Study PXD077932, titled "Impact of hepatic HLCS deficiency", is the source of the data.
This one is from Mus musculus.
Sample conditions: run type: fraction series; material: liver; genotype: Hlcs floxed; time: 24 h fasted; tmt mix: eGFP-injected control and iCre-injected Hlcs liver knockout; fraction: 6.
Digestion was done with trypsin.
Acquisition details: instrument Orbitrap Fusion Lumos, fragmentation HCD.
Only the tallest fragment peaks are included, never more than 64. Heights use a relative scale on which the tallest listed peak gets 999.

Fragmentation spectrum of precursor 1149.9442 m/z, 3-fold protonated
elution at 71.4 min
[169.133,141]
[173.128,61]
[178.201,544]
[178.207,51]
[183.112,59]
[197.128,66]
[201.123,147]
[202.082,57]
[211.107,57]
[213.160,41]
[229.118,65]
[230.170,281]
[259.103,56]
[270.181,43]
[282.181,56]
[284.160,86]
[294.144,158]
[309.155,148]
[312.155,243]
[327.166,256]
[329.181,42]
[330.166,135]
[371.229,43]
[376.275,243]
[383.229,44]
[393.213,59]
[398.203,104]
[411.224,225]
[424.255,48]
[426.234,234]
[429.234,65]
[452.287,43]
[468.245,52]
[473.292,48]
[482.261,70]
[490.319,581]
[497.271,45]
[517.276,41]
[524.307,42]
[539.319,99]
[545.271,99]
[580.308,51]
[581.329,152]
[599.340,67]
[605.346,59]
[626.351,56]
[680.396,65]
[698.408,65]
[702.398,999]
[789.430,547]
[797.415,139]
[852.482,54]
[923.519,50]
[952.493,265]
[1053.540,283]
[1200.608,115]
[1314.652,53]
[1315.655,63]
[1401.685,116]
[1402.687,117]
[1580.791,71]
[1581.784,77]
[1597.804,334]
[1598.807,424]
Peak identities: [(376.275, "y1 +K[TMT6plex]"), (490.319, "y2 +N"), (605.346, "y3 +D"), (702.398, "y4 +P"), (789.430, "y5 +S"), (952.493, "y6 +Y"), (1053.540, "y7 +T"), (1200.608, "y8 +F"), (1314.652, "y9 +N"), (1401.685, "y10 +S"), (1597.804, "y12 +PV"), (229.118, "b2 +EV"), (330.166, "b3 +T"), (429.234, "b4 +V"), (599.340, "b6 +LG"), (698.408, "b7 +V"), (473.292, "y2-17"), (1580.791, "y12-17"), (211.107, "b2-18"), (312.155, "b3-18"), (411.224, "b4-18"), (524.307, "b5-18"), (581.329, "b6-18"), (680.396, "b7-18"), (852.482, "b9-18"), (923.519, "b10-18"), (201.123, "a2"), (169.133, "int(PV-28)"), (197.128, "int(PV)"), (202.082, "int(SN)"), (213.160, "int(VL)"), (259.103, "int(SNG)"), (270.181, "int(VLG)"), (284.160, "int(PVS)"), (309.155, "int(PTQ-18)"), (327.166, "int(PTQ)"), (329.181, "int(TQV)"), (371.229, "int(TVLG)"), (398.203, "int(APTQ)"), (426.234, "int(PTQV)"), (539.319, "int(PTQVL)"), (545.271, "int(PVSNF)"), (626.351, "int(PTQVLS)"), (230.170, "tag ion"), (1315.655, "y9 M+1"), (1402.687, "y10 M+1"), (1581.784, "y12-17 M+1"), (1598.807, "y12 M+1")]
Top candidate: EVTVLGVATAPTQVLSNGIPVSNFTYSPDNK[TMT6plex] [high]
Modified residues: a TMT 6/10/11-plex tag on K31
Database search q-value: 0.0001
From protein: Lysosomal alpha-glucosidase (Gaa, P70699)
Position in protein: 904-934
Protein's organism: Mus musculus
Order taken from the database: E1-V2, L5-G6, A8-I19, P20-V21